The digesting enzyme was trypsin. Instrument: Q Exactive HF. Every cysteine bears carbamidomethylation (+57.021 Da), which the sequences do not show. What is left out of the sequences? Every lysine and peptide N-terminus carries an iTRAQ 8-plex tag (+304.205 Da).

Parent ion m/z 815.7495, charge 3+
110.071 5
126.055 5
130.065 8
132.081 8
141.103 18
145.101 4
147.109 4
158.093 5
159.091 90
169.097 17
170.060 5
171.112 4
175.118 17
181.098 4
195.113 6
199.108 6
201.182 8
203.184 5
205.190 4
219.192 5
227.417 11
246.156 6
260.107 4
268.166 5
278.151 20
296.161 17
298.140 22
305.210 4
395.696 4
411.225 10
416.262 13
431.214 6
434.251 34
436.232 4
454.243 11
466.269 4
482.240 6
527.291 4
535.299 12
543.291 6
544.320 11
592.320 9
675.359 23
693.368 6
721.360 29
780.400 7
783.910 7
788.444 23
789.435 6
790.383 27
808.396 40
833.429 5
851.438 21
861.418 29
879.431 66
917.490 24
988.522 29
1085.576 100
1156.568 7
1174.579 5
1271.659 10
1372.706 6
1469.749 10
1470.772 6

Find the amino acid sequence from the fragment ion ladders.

The precursor m/z of 815.7495 at charge 3+ translates to a neutral mass of 2444.227 Da.

y series from the C-terminal end, starting value H2O + H+ (19.018):
y1 175.118: +156.100 = R
y2 246.156: +71.038 = A
y4 416.262: +170.106 = a gap that fits A + V, or G + L/I (order open)
y5 544.320: +128.058 = Q
y6 675.359: +131.039 = M
y7 788.444: +113.085 = L/I
y8 917.490: +129.046 = E
y9 988.522: +71.032 = A
y10 1085.576: +97.054 = P
y11 1271.659: +186.083 = W
y12 1372.706: +101.047 = T
y13 1469.749: +97.043 = P
Difference between MH+ and the last y ion: 975.48 = an unresolved gap

b ions in order from the N-terminus, measured from a proton (1.007):
b1 434.251: +433.244 = E with the terminal +304.21
b2 535.299: +101.048 = T
b3 592.320: +57.021 = G
b4 721.360: +129.040 = E
b5 808.396: +87.036 = S
b6 879.431: +71.035 = A
b? 1174.579: +295.148 = an unresolved gap

Joining the ladders at b 879.431 and y 1469.749: 97.06 = P

That gives ETGESAPPTWPAELMQ[gap 170.106]AR; these steps do not settle the rest. Read L as L or I.

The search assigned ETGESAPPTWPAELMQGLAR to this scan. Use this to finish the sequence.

- GL: calculated 170.106, observed 170.106
Whole peptide: calculated 2444.231 Da, measured 2444.227.

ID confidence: secure
Assignments: int AP-CO at 141.103 | y1-NH3 at 158.093 | immonium W at 159.091 | int AP at 169.097 | int GL at 171.112 | y1 at 175.118 | int PT-H2O at 181.098 | int PP at 195.113 | int PT at 199.108 | y2 at 246.156 | int MQ at 260.107 | int PPT-H2O at 278.151 | int PPT at 296.161 | int PAE at 298.140 | cleaved tag at 305.210 | int PAEL at 411.225 | y4 at 416.262 | b1 at 434.251 | int PPTW at 482.240 | y5-NH3 at 527.291 | b2 at 535.299 | y10^2+ at 543.291 | y5 at 544.320 | b3 at 592.320 | y6 at 675.359 | a4 at 693.368 | b4 at 721.360 | a5 at 780.400 | y14^2+ at 783.910 | y7 at 788.444 | b5-H2O at 790.383 | b5 at 808.396 | a6 at 851.438 | b6-H2O at 861.418 | b6 at 879.431 | y8 at 917.490 | y9 at 988.522 | y10 at 1085.576 | b9-H2O at 1156.568 | b9 at 1174.579 | y11 at 1271.659 | y12 at 1372.706 | y13 at 1469.749